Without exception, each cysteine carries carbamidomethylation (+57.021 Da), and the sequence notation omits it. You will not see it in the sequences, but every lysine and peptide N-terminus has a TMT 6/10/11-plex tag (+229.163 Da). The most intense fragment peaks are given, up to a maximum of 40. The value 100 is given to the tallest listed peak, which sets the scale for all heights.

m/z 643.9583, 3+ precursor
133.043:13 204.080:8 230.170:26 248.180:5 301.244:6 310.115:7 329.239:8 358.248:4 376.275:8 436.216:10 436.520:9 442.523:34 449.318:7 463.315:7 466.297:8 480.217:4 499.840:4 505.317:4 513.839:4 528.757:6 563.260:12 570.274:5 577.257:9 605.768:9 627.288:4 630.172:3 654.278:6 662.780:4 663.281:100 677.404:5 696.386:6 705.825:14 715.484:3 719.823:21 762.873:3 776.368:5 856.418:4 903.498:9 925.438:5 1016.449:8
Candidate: VHTECCHGDLLECA (90%)
PTMs: only the fixed ones; Molecular formula: C75[13C]4H125N22[15N]O27S3; Mass error: +7.7 ppm; Backbone bonds with an ion: 10 of 13; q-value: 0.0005; From protein: Albumin (ALB, P02768); Species: Homo sapiens; Precursor neutral mass: 1928.853 Da
Matched peaks:
133.043 13 C(cam) immonium
204.080 8 none
230.170 26 tag ion
248.180 5 none
301.244 6 a(1)
310.115 7 internal HGD
329.239 8 b(1)
358.248 4 none
376.275 8 none
436.216 10 none
436.520 9 none
442.523 34 none
449.318 7 none
463.315 7 none
466.297 8 b(2)
480.217 4 none
499.840 4 none
505.317 4 none
513.839 4 none
528.757 6 none
563.260 12 none
570.274 5 none
577.257 9 b(7)^2+
605.768 9 b(8)^2+
627.288 4 none
630.172 3 none
654.278 6 b(9)-18^2+
662.780 4 none
663.281 100 b(9)^2+
677.404 5 none
696.386 6 b(4)
705.825 14 none
715.484 3 none
719.823 21 b(10)^2+
762.873 3 none
776.368 5 b(11)^2+
856.418 4 b(5)
903.498 9 none
925.438 5 none
1016.449 8 b(6)

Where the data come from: Species: Homo sapiens. Conditions of this sample: material: lung tissue; clinical group: never-smoker lung adenocarcinoma without EGFR or ALK alteration; extract: tryptic peptides, high-pH reversed-phase fraction, global proteome; fraction: 22. Peptides were produced with trypsin as the protease. Run on Q Exactive, fragmented with HCD.